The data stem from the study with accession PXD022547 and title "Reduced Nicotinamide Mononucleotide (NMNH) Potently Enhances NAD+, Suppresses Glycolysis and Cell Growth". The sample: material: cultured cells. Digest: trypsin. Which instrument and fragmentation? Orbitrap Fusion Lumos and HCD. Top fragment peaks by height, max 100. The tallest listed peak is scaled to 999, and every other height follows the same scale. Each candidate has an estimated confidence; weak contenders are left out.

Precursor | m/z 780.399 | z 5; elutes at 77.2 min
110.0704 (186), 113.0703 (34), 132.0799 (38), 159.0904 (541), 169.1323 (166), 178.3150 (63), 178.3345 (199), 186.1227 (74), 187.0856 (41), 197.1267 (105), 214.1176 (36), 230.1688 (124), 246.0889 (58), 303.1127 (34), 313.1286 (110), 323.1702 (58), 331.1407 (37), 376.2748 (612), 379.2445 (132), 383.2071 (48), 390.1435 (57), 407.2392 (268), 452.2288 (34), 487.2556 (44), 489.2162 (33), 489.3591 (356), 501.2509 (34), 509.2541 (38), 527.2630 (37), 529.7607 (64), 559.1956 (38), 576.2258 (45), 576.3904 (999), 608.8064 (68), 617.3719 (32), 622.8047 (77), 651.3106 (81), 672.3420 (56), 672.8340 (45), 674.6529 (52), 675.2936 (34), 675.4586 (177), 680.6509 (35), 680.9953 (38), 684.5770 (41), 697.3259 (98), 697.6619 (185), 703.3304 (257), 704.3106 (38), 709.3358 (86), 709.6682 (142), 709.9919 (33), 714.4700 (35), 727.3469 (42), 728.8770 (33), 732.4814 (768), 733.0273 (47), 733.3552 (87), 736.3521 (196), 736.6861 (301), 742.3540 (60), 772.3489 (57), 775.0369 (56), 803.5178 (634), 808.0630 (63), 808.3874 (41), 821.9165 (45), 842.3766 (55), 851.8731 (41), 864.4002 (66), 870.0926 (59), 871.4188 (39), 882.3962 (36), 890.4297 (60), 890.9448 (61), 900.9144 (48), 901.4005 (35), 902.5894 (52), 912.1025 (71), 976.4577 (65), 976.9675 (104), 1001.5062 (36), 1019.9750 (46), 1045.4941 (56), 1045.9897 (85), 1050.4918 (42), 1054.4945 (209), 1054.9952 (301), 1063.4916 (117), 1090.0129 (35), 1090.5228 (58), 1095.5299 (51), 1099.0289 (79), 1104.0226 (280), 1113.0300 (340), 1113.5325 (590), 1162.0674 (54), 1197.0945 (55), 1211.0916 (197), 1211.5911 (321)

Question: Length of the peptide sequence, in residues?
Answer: Length: 35 residues.

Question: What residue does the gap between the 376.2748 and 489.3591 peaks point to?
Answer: Difference 113.0843, in line with leucine or isoleucine (L/I) (residue mass 113.0841).

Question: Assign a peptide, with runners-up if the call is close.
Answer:
1. LGVHPLSC(cam)HGWVLGEHGDSSVPVWSGMNVAGVSLK(tmt) 0.99

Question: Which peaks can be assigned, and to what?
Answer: 110.0704 -> imm. H | 159.0904 -> imm. W | 169.1323 -> int. VP-CO | 186.1227 -> int. NV-CO | 197.1267 -> int. VP | 214.1176 -> int. NV | 230.1688 -> cleaved tag | 246.0889 -> int. MN | 303.1127 -> int. GMN | 313.1286 -> int. WSG-H2O | 331.1407 -> int. WSG | 376.2748 -> y1 | 379.2445 -> a4 | 383.2071 -> int. PVW | 390.1435 -> int. SGMN | 407.2392 -> b4 | 489.3591 -> y2 | 501.2509 -> b9^2+ | 527.2630 -> int. PVWSG | 529.7607 -> b10^2+ | 576.3904 -> y3 | 617.3719 -> b6 | 622.8047 -> b11^2+ | 651.3106 -> b18^3+ | 672.3420 -> b12^2+ | 675.4586 -> y4 | 709.3358 -> b20^3+ | 709.6682 -> b20^3+ isotope | 714.4700 -> y5-H2O | 728.8770 -> b13^2+ | 732.4814 -> y5 | 742.3540 -> b21^3+ | 803.5178 -> y6 | 821.9165 -> b15^2+ | 890.4297 -> b16^2+ | 902.5894 -> y7 | 976.4577 -> b18^2+ | 976.9675 -> b18^2+ isotope | 1001.5062 -> b9 | 1019.9750 -> b19^2+ | 1054.4945 -> b20-H2O^2+ | 1054.9952 -> b20-H2O^2+ isotope | 1063.4916 -> b20^2+ | 1104.0226 -> b21-H2O^2+ | 1113.0300 -> b21^2+ | 1113.5325 -> b21^2+ isotope | 1211.0916 -> b23^2+ | 1211.5911 -> b23^2+ isotope

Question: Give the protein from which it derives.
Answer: L-lactate dehydrogenase A chain (LDHA, P00338), residues 178 to 212.

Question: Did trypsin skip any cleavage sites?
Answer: None were missed.

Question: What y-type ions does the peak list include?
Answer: y1, y2, y3, y4, y5, y6 and y7.